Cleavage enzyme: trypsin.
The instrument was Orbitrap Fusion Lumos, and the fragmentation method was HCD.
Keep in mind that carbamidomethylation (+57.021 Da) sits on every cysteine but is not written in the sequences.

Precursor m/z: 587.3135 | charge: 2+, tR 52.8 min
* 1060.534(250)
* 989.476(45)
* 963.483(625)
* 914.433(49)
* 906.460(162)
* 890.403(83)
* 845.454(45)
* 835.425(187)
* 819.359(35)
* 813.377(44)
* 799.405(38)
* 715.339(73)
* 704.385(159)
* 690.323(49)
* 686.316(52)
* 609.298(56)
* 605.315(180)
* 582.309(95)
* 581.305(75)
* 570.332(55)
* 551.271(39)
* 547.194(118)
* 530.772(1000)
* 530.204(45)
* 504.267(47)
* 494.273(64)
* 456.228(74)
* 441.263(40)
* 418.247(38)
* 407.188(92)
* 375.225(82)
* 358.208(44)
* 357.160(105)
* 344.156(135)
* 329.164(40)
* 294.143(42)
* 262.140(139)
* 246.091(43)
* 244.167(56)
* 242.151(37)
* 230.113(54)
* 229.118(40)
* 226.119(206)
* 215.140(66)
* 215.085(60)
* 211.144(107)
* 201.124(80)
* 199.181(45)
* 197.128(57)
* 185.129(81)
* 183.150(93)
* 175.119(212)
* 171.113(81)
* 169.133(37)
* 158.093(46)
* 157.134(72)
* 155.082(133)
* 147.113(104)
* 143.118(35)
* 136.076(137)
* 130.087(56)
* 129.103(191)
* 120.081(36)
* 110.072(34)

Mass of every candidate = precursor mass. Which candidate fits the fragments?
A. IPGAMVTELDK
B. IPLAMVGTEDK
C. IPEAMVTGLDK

Best fit: A
b and y ions with a match: 13 for A, 6 for B and 8 for C.

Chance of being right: 99%
Identified fragments: 147.113 = y1; 262.140 = y2; 375.225 = y3; 504.267 = y4; 605.315 = y5; 704.385 = y6; 835.425 = y7; 906.460 = y8; 963.483 = y9; 1060.534 = y10; 530.772 = y10++; 211.144 = b2; 799.405 = b8; 129.103 = y1-H2O; 130.087 = y1-NH3; 183.150 = a2; 155.082 = int PG; 201.124 = int VT; 226.119 = int PGA; 229.118 = int LD; 357.160 = int PGAM; 456.228 = int PGAMV